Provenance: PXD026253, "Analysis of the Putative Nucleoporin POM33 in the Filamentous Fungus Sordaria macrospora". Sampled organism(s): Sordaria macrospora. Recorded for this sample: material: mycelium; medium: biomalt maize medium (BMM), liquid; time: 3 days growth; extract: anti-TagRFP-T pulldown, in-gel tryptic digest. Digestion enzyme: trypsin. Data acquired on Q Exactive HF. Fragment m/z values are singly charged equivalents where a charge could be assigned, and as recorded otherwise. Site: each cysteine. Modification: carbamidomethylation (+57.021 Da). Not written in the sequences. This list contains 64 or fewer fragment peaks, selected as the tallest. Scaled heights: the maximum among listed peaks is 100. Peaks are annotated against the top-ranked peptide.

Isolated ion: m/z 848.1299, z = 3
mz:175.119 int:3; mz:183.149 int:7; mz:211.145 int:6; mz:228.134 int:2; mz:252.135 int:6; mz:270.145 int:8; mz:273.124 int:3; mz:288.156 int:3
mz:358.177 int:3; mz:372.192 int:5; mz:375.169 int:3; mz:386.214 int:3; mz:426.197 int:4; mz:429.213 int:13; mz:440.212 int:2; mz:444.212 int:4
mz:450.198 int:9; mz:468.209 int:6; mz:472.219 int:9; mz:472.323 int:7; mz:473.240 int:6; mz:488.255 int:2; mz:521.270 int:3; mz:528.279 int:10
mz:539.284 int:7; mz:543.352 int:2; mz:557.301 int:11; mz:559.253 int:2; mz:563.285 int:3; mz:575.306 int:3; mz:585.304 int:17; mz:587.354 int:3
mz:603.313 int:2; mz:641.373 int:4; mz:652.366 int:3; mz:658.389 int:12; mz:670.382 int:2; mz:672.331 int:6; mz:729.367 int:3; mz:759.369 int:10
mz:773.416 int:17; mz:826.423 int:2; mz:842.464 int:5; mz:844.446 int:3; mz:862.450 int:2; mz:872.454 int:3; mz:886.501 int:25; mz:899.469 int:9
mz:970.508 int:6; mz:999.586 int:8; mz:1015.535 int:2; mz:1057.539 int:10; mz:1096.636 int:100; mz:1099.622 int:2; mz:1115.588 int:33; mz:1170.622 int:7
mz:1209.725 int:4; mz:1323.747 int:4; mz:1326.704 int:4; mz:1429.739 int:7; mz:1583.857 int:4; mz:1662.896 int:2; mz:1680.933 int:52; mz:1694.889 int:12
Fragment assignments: 175.12 = y1, 472.32 = y4, 587.35 = y5, 658.39 = y6, 773.42 = y7, 886.50 = y8, 999.59 = y9, 1096.64 = y10, 1209.73 = y11, 1680.93 = y15, 288.16 = b3, 575.31 = b6, 862.45 = b9, 270.15 = b3-H2O, 444.21 = b5-H2O, 670.38 = b7-H2O, 844.45 = b9-H2O, 842.46 = precursor-NH3+++, 183.15 = internal LP-CO, 211.15 = internal LP, 228.13 = internal NL, 358.18 = internal PPY, 375.17 = internal PYN, 472.22 = internal PPYN, 585.30 = internal PPYNL
ID: STVSSLLSSPPYNLPIIDADLLAR
Confidence: very strong, 99%
Also possible: none
Modified residues: none; Precursor mass error: -0.5 ppm; Bond coverage: 12 of 23; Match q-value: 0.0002; From protein: Dephospho-CoA kinase (SMACR_06457, A0A8S8ZNR2); Measured neutral mass: 2541.368 Da; Residues the ladder does not order: S1-V3, S4-L6, L7-S9, P10-N13, L21-A23